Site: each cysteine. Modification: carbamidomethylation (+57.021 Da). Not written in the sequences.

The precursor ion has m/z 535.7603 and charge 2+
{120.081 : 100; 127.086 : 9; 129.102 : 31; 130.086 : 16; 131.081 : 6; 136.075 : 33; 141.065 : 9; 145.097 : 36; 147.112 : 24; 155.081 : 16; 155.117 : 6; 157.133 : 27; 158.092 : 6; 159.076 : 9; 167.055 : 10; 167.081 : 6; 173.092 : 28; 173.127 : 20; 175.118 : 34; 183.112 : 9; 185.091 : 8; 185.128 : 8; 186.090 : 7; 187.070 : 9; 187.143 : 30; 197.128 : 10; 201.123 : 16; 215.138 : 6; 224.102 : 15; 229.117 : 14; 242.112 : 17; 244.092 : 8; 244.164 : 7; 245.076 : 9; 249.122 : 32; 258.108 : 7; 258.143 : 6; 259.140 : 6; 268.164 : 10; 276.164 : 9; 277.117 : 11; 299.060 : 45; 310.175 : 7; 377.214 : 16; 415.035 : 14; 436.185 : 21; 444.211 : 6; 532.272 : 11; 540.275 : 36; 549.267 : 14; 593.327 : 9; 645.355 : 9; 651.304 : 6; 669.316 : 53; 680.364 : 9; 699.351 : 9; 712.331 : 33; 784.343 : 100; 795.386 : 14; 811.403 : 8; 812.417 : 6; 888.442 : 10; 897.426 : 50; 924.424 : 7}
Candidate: GTTVYLCEK
Confidence: 0.99
Other candidates: -
PTMs: only the fixed ones; Formula: C46H75N11O16S; Explained intensity: 20%; Cleavages seen: 6 of 8; Protein: Exosome complex exonuclease RRP44 (Dis3, Q9CSH3); Protein's organism: Mus musculus; Precursor neutral mass: 1069.506 Da
Annotation: 147.112 is y1, 436.185 is y3, 549.267 is y4, 712.331 is y5, 811.403 is y6, 159.076 is b2, 924.424 is b8, 129.102 is y1-H2O, 130.086 is y1-NH3, 258.143 is y2-H2O, 141.065 is b2-H2O, 242.112 is b3-H2O, 131.081 is a2, 136.075 is immonium Y
Probable second peptide in the scan: ATLDEYTTR (2+), giving 173.092 is b2, 175.118 is y1, 276.164 is y2, 377.214 is y3, 540.275 is y4, 669.316 is y5, 784.343 is y6, 897.426 is y7

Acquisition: The sample was obtained from Mus musculus. The enzyme used for digestion was trypsin. Precursors were fragmented using HCD; instrument: Q Exactive HF.